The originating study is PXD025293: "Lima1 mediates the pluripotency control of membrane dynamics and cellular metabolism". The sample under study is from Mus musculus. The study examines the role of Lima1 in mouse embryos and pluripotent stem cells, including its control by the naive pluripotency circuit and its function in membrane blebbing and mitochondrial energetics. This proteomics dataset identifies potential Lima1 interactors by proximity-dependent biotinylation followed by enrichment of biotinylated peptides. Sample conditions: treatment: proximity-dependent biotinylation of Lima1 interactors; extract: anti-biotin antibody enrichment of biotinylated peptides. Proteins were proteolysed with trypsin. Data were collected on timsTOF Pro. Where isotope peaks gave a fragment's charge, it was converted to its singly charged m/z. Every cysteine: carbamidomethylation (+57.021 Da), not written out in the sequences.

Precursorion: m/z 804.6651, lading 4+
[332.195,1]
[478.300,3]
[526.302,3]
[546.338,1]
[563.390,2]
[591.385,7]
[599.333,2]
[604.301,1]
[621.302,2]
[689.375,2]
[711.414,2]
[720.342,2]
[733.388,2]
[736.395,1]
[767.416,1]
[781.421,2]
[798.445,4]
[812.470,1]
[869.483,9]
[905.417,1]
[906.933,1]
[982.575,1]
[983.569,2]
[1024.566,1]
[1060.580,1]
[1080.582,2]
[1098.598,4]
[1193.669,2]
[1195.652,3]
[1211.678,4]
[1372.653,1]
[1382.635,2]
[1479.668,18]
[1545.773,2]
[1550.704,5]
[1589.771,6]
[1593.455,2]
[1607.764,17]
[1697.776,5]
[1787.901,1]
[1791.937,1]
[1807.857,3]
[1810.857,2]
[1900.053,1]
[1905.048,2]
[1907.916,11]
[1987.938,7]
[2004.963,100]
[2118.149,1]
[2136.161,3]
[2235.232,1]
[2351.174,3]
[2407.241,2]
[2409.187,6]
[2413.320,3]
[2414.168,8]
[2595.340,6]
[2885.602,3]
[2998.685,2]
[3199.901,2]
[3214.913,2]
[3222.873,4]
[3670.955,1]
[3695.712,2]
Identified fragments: 2004.963 (y18), 1479.668 (y13), 1907.916 (y17), 1987.938 (y18-NH3), 591.385 (int PPLLGI), 2595.340 (y24), 1550.704 (y14), 1697.776 (y15), 1098.598 (b11), 1211.678 (b12), 478.300 (int PPLLG), 526.302 (int PPLFA), 720.342 (y6), 621.302 (b6), 1080.582 (b11-H2O), 1193.669 (b12-H2O), 1810.857 (y16), 332.195 (int LFA)
Suggested sequence: AGTPFFPPLLGIPPLFAPPAQNHDSSFHSR [90%]
Chemical formula: C152H219N39O39
Theoretical neutral mass: 3214.6352 Da
Mass error: -1.2 ppm
From protein: Bromodomain adjacent to zinc finger domain protein 2B (Baz2b, A2AUY4)
Protein positions: 79-108
Precursor neutral mass: 3214.631 Da